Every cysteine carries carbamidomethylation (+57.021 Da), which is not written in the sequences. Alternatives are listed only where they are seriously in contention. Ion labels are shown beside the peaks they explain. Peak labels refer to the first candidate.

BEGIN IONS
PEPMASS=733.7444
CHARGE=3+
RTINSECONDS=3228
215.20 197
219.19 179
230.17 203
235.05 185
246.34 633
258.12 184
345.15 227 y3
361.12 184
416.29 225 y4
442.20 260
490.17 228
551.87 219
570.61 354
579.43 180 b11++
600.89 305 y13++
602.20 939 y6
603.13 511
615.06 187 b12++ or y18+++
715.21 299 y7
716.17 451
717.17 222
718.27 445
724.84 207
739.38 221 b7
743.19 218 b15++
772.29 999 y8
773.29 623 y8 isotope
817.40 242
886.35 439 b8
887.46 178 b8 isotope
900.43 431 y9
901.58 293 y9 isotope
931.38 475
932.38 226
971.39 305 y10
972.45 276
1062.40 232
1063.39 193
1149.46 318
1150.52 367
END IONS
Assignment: GIEGK[+70.0419]IAFITGAAQGIGEAVAR
Est. probability: 50%
Close rivals: something else [50%]

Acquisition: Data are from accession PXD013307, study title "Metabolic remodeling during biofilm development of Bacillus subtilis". Biological source: Bacillus subtilis subsp. subtilis NCIB 3610 = ATCC 6051 = DSM 10. Recorded for this sample: strain: NCIB 3610; material: pellicle biofilm cells; time: 28 h. For digestion, trypsin was used. Fragmentation was done with HCD. Fragment tolerance: 0.5 m/z.